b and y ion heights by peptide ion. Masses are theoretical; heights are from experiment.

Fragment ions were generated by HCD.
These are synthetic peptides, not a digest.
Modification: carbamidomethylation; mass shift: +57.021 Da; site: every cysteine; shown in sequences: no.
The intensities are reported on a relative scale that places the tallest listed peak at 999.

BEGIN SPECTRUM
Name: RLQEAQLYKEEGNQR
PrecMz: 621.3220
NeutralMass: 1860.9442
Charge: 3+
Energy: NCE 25
175.119, 154 y(1); 363.698, 154 b(6)++; 430.715, 307 y(7)++; 474.242, 307 y(4);
512.246, 154 y(8)++; 527.294, 154 b(4); 598.331, 230 b(5); 603.284, 384 y(5);
630.341, 230 b(10)++; 668.336, 154 y(11)++; 726.389, 538 b(6); 732.327, 999 y(6);
839.473, 538 b(7); 860.422, 461 y(7); 1002.537, 384 b(8); 1023.485, 230 y(8)
END SPECTRUM

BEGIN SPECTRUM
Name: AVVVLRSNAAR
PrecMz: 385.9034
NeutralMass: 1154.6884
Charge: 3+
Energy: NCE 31
171.113, 160 b(2); 175.119, 210 y(1); 246.156, 10 y(2); 270.181, 20 b(3);
317.193, 20 y(3); 337.688, 20 y(6)++; 394.230, 170 y(7)++; 443.764, 370 y(8)++;
493.299, 999 y(9)++; 518.268, 50 y(5); 542.833, 40 y(10)++
END SPECTRUM

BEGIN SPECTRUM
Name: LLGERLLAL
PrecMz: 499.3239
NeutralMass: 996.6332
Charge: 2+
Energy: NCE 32
132.102, 100 y(1); 203.139, 90 y(2); 227.175, 80 b(2); 341.716, 10 b(6)++;
569.341, 60 b(5); 585.408, 30 y(5); 682.425, 80 b(6); 714.451, 30 y(6);
771.472, 999 y(7); 795.509, 120 b(7); 866.546, 90 b(8); 884.556, 250 y(8)
END SPECTRUM

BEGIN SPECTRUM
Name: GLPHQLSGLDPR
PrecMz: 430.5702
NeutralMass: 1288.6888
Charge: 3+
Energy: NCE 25
171.113, 150 b(2); 175.119, 30 y(1); 272.172, 999 y(2); 387.199, 40 y(3);
395.714, 20 b(8)++; 500.283, 20 y(4); 509.769, 30 b(10)++; 511.773, 30 y(9)++;
533.283, 30 b(5); 557.304, 100 y(5); 558.296, 30 b(11)++; 560.299, 310 y(10)++;
644.336, 80 y(6); 646.367, 20 b(6); 733.399, 30 b(7); 757.420, 30 y(7);
790.421, 30 b(8); 885.479, 60 y(8)
END SPECTRUM

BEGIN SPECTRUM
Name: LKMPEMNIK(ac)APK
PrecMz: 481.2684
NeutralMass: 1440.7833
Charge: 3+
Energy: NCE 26
147.113, 140 y(1); 242.186, 190 b(2); 243.158, 40 y(4)++; 244.166, 400 y(2);
299.700, 100 y(5)++; 300.165, 90 b(5)++; 315.203, 330 y(3); 356.721, 60 y(6)++;
365.685, 40 b(6)++; 373.227, 140 b(3); 422.241, 20 y(7)++; 422.706, 60 b(7)++;
485.308, 999 y(4); 535.289, 280 y(9)++; 564.301, 10 b(9)++; 598.392, 440 y(5);
599.322, 280 b(5); 600.809, 260 y(10)++; 664.857, 200 y(11)++; 712.435, 500 y(6);
730.363, 110 b(6); 843.476, 120 y(7); 844.406, 240 b(7); 957.490, 100 b(8);
972.518, 50 y(8); 1069.571, 60 y(9)
END SPECTRUM

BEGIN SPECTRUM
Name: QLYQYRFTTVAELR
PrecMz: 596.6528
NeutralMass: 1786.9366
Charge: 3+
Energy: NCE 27
175.119, 75 y(1); 242.150, 150 b(2); 288.203, 25 y(2); 405.213, 100 b(3);
546.812, 487 y(9)++; 628.343, 999 y(10)++; 692.373, 562 y(11)++; 773.904, 861 y(12)++;
807.420, 25 b(13)++; 830.446, 87 y(13)++; 852.436, 12 b(6)
END SPECTRUM

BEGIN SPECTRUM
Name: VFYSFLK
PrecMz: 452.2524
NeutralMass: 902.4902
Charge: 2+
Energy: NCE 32
147.113, 150 y(1); 247.144, 180 b(2); 260.197, 270 y(2); 402.718, 20 y(6)++;
407.265, 190 y(3); 494.297, 330 y(4); 657.361, 999 y(5); 804.429, 569 y(6)
END SPECTRUM

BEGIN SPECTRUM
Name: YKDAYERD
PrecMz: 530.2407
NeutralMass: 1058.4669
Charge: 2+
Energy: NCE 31
290.146, 30 y(2); 292.166, 180 b(2); 407.193, 70 b(3); 419.188, 40 y(3);
448.709, 340 y(7)++; 463.722, 10 b(7)++; 478.230, 10 b(4); 582.252, 100 y(4);
653.289, 250 y(5); 768.316, 999 y(6); 896.411, 50 y(7)
END SPECTRUM

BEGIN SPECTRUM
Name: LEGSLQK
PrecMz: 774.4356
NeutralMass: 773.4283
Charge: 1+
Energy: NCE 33
147.113, 132 y(1); 243.134, 549 b(2); 275.171, 966 y(2); 300.155, 252 b(3);
387.187, 724 b(4); 388.255, 527 y(3); 475.287, 263 y(4); 500.271, 285 b(5);
532.309, 999 y(5); 628.330, 165 b(6); 661.352, 318 y(6)
END SPECTRUM

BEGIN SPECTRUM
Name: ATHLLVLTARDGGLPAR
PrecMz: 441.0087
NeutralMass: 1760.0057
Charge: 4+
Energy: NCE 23
172.108, 160 y(3)++; 175.119, 30 y(1); 246.156, 30 y(2); 268.663, 10 b(5)++;
310.151, 40 b(3); 318.197, 20 b(6)++; 338.521, 10 y(10)+++; 343.209, 320 y(3);
376.216, 40 y(11)+++; 423.235, 90 b(4); 456.754, 180 y(9)++; 507.278, 999 y(10)++;
513.314, 20 y(5); 530.314, 20 y(15)+++; 536.319, 230 b(5); 563.820, 559 y(11)++;
570.336, 20 y(6); 613.354, 60 y(12)++; 624.857, 20 b(12)++; 635.388, 260 b(6);
653.367, 300 b(13)++; 709.909, 30 b(14)++; 748.472, 20 b(7)
END SPECTRUM